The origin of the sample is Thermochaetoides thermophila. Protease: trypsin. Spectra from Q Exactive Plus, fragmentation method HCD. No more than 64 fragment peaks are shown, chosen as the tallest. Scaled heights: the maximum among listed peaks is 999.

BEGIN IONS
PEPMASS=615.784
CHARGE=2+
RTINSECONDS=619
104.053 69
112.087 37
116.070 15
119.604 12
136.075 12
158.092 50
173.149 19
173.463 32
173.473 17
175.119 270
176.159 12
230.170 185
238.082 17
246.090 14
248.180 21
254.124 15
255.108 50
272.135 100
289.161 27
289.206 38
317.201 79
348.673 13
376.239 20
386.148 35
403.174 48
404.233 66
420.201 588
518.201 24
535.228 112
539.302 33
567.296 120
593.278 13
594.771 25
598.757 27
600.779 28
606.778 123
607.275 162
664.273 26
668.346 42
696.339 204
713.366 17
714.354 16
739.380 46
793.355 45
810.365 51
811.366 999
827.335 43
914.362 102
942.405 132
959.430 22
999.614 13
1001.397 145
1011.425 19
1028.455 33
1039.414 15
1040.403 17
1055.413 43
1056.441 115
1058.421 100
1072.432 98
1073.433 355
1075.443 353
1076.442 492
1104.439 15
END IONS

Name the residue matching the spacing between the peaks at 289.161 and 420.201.
Observed difference: 131.040. Matching residue: methionine (M). Residue mass: 131.040.

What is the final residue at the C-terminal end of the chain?
Arginine (R)

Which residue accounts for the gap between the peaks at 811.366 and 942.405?
The two peaks differ by 131.039; this matches methionine (M), residue mass 131.040.

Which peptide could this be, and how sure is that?
[TMT6plex]-SSYEDMNR (99%)

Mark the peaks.
811.366 [b5], 420.201 [y3], 175.119 [y1], 696.339 [b4], 230.170 [cleaved tag], 607.275 [p-NH3(2+)], 942.405 [b6], 606.778 [p-H2O(2+)], 567.296 [b3], 1056.441 [b7], 535.228 [y4], 914.362 [y7], 272.135 [y2-NH3], 317.201 [b1], 104.053 [M immonium], 404.233 [b2], 158.092 [y1-NH3], 403.174 [y3-NH3], 793.355 [b5-H2O], 827.335 [y6], 668.346 [a4], 289.206 [a1], 112.087 [R-NH3 immonium], 539.302 [a3], 1028.455 [a7], 289.161 [y2], 664.273 [y5], 518.201 [y4-NH3], 376.239 [a2], 1039.414 [b7-NH3], 246.090 [int(MN)], 136.075 [Y immonium]

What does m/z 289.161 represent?
What appears at m/z 289.161 is y2, namely the last 2 residues (NR), charge 1+.

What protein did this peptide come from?
Aconitate hydratase, mitochondrial (CTHT_0048840, G0SB45, Chaetomium thermophilum), residues 372 to 379.